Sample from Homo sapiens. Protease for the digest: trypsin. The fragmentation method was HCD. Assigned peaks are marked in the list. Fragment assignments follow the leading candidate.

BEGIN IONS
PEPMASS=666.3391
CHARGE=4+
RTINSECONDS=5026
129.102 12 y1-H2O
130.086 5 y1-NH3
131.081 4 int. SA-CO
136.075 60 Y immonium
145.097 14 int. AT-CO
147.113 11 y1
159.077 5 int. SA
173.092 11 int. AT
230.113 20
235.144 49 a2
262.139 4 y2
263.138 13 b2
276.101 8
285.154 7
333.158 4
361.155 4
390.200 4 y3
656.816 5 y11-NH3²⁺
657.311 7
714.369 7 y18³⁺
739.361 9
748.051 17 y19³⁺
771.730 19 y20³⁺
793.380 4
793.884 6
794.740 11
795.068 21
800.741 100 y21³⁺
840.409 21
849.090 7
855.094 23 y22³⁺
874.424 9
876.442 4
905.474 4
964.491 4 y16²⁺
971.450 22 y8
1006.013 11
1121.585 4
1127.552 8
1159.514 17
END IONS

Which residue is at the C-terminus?
Lysine (K)

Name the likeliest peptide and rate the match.
VYSATNVELVTRTRTEHLSDQDK
Estimated probability: 0.99
Not ruled out: -

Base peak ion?
The ion y21³⁺ accounts for m/z 800.741: the last 21 residues (SATNVELVTRTRTEHLSDQDK), charge 3+.